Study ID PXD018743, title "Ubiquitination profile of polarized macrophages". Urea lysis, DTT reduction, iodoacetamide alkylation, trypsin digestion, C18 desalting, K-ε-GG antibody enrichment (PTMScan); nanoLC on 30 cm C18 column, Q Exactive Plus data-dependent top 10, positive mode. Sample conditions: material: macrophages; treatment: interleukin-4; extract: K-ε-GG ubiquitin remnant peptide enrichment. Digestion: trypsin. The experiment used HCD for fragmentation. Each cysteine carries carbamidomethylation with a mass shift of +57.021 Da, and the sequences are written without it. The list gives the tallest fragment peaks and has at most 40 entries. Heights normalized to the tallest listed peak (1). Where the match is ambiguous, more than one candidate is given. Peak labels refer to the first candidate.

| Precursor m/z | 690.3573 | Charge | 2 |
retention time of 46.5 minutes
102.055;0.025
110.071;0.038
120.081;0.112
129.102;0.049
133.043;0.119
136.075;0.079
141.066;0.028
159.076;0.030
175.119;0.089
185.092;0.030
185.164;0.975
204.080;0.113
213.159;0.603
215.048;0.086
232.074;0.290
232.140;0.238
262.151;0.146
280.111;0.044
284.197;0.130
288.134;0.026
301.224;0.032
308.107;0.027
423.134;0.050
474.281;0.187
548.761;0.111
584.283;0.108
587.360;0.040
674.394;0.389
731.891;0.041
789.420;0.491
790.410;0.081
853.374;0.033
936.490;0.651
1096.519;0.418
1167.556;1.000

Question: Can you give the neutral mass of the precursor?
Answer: It comes to 1378.700 Da, via (m/z − 1.00728) × 2.

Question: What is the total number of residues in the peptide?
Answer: It contains 11 residues.

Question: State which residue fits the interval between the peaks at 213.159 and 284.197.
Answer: Here the gap is 71.038, a match for alanine (A) with its residue mass of 71.037.

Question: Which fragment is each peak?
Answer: 175.119 y1, 232.140 y2, 474.281 y3, 587.360 y4, 674.394 y5, 789.420 y6, 936.490 y7, 1096.519 y8, 548.761 y8^2, 1167.556 y9, 584.283 y9^2, 213.159 b2, 284.197 b3, 185.164 a2, 204.080 internal-AC-CO, 232.074 internal-AC, 280.111 internal-CF-CO, 308.107 internal-CF, 423.134 internal-CFD, 120.081 immonium F, 133.043 immonium C(cam)

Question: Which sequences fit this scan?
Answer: VIACFDSLK(+114.04)GR [secure]

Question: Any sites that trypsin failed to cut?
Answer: Zero.

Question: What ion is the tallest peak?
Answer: The ion observed at m/z 1167.556 is y9. It represents the last 9 residues (ACFDSLKGR), charge 1+.

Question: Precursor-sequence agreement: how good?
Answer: Calculation gives m/z 690.3586, hence an error of -1.9 ppm.

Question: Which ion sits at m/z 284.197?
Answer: Ion: b3. m/z: 284.197. Corresponds to the first 3 residues (VIA), charge 1+.